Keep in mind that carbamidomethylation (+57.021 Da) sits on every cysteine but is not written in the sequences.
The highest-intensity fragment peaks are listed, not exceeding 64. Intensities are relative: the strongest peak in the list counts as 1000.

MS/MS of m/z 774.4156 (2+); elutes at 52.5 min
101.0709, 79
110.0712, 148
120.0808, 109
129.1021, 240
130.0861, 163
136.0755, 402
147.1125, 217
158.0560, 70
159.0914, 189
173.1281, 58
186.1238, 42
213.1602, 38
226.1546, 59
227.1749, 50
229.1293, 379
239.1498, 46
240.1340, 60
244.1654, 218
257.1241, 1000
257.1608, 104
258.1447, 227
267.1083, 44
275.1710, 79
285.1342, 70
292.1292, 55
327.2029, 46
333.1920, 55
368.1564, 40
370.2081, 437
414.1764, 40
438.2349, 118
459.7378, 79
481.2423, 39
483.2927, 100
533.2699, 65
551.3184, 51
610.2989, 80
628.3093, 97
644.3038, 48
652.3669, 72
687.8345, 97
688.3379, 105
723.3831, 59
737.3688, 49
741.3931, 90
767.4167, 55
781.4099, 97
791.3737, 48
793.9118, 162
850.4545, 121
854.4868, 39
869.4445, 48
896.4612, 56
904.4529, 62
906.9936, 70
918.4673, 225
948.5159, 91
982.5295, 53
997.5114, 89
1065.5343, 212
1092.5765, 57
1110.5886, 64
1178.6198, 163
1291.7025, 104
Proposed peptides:
1. [Carbamyl]-GGVILFHETLYQK | 0.99
Elemental formula: C72H110N18O20 | Mass error: +1.5 ppm | Share of listed intensity explained: 73% | Bonds covered: 11 of 12 | Neutral mass: 1546.817 Da
Interpreted peaks:
- 101.0709: imm Q
- 110.0712: imm H
- 120.0808: imm F
- 129.1021: y(1)-H2O
- 130.0861: y(1)-NH3
- 136.0755: imm Y
- 147.1125: y(1)
- 158.0560: b(2)
- 213.1602: VI internal
- 227.1749: IL internal
- 229.1293: a(3)
- 257.1241: b(3)
- 257.1608: y(2)-H2O
- 258.1447: y(2)-NH3
- 267.1083: HE internal
- 275.1710: y(2)
- 285.1342: FH internal
- 292.1292: YQ internal
- 368.1564: HET internal
- 370.2081: b(4)
- 414.1764: FHE internal
- 438.2349: y(3)
- 459.7378: y(7)^2
- 481.2423: HETL internal
- 483.2927: b(5)
- 533.2699: y(8)^2
- 551.3184: y(4)
- 652.3669: y(5)
- 767.4167: b(7)
- 781.4099: y(6)
- 896.4612: b(8)
- 918.4673: y(7)
- 997.5114: b(9)
- 1065.5343: y(8)
- 1092.5765: b(10)-H2O
- 1110.5886: b(10)
- 1178.6198: y(9)
- 1291.7025: y(10)

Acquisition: The biological source of the sample is Homo sapiens. Recorded for this sample: clinical group: histologically normal; time: adult; material: liver; extract: SDS-PAGE gel protein fractionation; method: gel fractionation, LTQ Orbitrap Velos; fraction: 09. Precursor fragmentation: HCD.